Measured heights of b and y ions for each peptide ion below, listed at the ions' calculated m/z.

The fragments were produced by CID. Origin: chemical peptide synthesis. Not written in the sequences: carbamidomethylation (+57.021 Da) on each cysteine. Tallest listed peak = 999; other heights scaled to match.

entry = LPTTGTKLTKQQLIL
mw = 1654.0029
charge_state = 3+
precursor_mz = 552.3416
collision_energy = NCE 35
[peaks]
211.144:89 <b2>
245.186:51 <y2>
312.192:20 <b3>
350.205:15 <b7++>
358.270:4 <y3>
406.747:21 <b8++>
413.239:25 <b4>
422.269:7 <y7++>
457.271:69 <b9++>
470.261:34 <b5>
478.811:36 <y8++>
486.329:32 <y4>
521.319:51 <b10++>
542.858:44 <y9++>
571.309:22 <b6>
585.348:40 <b11++>
593.382:34 <y10++>
614.387:11 <y5>
621.893:79 <y11++>
649.377:147 <b12++>
672.417:226 <y12++>
699.404:49 <b7>
705.919:727 <b13++>
722.940:403 <y13++>
742.482:23 <y6>
762.461:999 <b14++>
771.467:530 <y14++>
812.488:10 <b8>
843.530:31 <y7>
913.535:18 <b9>
956.614:9 <y8>
1041.630:4 <b10>
1084.709:1 <y9>
1169.689:1 <b11>
1185.757:1 <y10>
1297.747:1 <b12>
1410.832:1 <b13>

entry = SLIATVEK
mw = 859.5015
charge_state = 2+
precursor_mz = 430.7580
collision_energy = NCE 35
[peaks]
147.113:5 <y1>
201.123:326 <b2>
238.639:1 <y4++>
274.158:1 <y5++>
276.155:6 <y2>
314.207:118 <b3>
330.700:76 <y6++>
375.224:12 <y3>
385.245:27 <b4>
387.242:7 <y7++>
476.271:57 <y4>
486.292:6 <b5>
547.309:347 <y5>
585.361:4 <b6>
660.393:999 <y6>
714.403:13 <b7>
773.477:2 <y7>

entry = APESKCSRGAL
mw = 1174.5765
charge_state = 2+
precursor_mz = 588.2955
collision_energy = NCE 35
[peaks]
169.097:45 <b2>
203.139:7 <y2>
298.140:190 <b3>
385.172:70 <b4>
396.213:61 <y7++>
439.729:370 <y8++>
458.719:107 <b8++>
487.230:220 <b9++>
503.294:183 <y5>
504.251:426 <y9++>
513.267:194 <b5>
522.748:458 <b10++>
552.777:999 <y10++>
663.324:726 <y6>
673.297:47 <b6>
791.419:160 <y7>
878.451:739 <y8>
1007.494:199 <y9>
1104.547:21 <y10>

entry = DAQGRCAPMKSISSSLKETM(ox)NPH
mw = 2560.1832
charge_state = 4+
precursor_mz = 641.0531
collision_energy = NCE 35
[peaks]
184.090:1 <y3++>
187.071:3 <b2>
253.130:64 <y2>
257.608:3 <y4++>
291.469:1 <y7+++>
308.131:3 <y5++>
315.130:6 <b3>
329.164:6 <y8+++>
344.645:5 <b6++>
358.175:8 <y9+++>
367.172:15 <y3>
372.151:10 <b4>
372.508:10 <b10+++>
372.653:10 <y6++>
380.164:22 <b7++>
387.185:4 <y10+++>
401.518:2 <b11+++>
416.196:8 <y11+++>
428.690:29 <b8++>
436.700:48 <y7++>
439.213:3 <b12+++>
468.224:7 <b13+++>
493.242:18 <y8++>
494.210:16 <b9++>
497.234:6 <b14+++>
514.208:31 <y4>
525.600:19 <y14+++>
526.245:20 <b15+++>
528.253:24 <b5>
536.758:12 <y9++>
558.258:33 <b10++>
569.280:14 <y15+++>
580.274:41 <y10++>
601.631:108 <y16+++>
601.774:108 <b11++>
606.638:29 <b17+++>
615.255:124 <y5>
623.790:59 <y11++>
625.310:999 <y17+++>
658.316:30 <b12++>
678.653:45 <y18+++>
680.332:98 <y12++>
683.335:40 <b19+++>
688.283:38 <b6>
701.832:27 <b13++>
723.848:211 <y13++>
730.687:14 <y19+++>
732.347:42 <b20+++>
744.298:213 <y6>
745.348:96 <b14++>
749.694:95 <y20+++>
759.320:247 <b7>
770.361:174 <b21+++>
787.896:65 <y14++>
788.864:90 <b15++>
802.712:77 <b22+++>
845.406:91 <b16++>
853.416:23 <y15++>
856.373:24 <b8>
872.393:60 <y7>
901.942:62 <y16++>
909.453:68 <b17++>
937.461:4 <y17++>
973.975:7 <b18++>
985.477:8 <y8>
987.414:130 <b9>
1017.476:4 <y18++>
1024.499:7 <b19++>
1072.509:5 <y9>
1095.527:3 <y19++>
1115.508:17 <b10>
1155.038:3 <b21++>
1159.541:4 <y10>
1202.541:2 <b11>
1203.564:1 <b22++>
1223.585:1 <y22++>
1246.573:4 <y11>
1315.625:3 <b12>
1359.657:2 <y12>
1402.657:1 <b13>
1446.689:1 <y13>
1489.689:1 <b14>
1574.784:1 <y14>
1689.805:1 <b16>

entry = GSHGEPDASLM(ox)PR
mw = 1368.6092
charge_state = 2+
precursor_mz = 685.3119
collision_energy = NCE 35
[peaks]
272.172:36 <y2>
282.120:57 <b3>
283.122:6 <b6++>
339.141:47 <b4>
345.684:1 <y6++>
376.154:18 <b8++>
403.197:16 <y7++>
419.207:32 <y3>
451.724:9 <y8++>
468.184:537 <b5>
476.212:9 <b10++>
516.245:3 <y9++>
532.291:23 <y4>
565.237:14 <b6>
613.285:673 <y11++>
619.323:64 <y5>
680.263:17 <b7>
690.360:112 <y6>
751.301:47 <b8>
805.387:20 <y7>
838.333:126 <b9>
902.440:999 <y8>
951.417:35 <b10>
1031.483:94 <y9>
1088.504:287 <y10>
1098.452:56 <b11>
1195.505:3 <b12>
1225.563:3 <y11>

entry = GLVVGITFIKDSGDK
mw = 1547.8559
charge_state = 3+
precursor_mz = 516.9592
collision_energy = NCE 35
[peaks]
147.113:1 <y1>
171.113:60 <b2>
261.114:1 <y5++>
262.140:1 <y2>
270.181:146 <b3>
319.161:1 <y3>
325.161:3 <y6++>
369.250:94 <b4>
381.703:3 <y7++>
406.193:6 <y4>
426.271:15 <b5>
455.237:33 <y8++>
505.761:15 <y9++>
521.220:1 <y5>
539.355:6 <b6>
562.303:55 <y10++>
590.814:652 <y11++>
615.858:1 <b12++>
640.348:905 <y12++>
640.403:905 <b7>
649.315:2 <y6>
689.882:999 <y13++>
701.882:1 <b14++>
762.399:1 <y7>
787.471:1 <b8>
900.555:1 <b9>
909.468:1 <y8>
1010.515:1 <y9>
1123.599:1 <y10>
1230.709:1 <b12>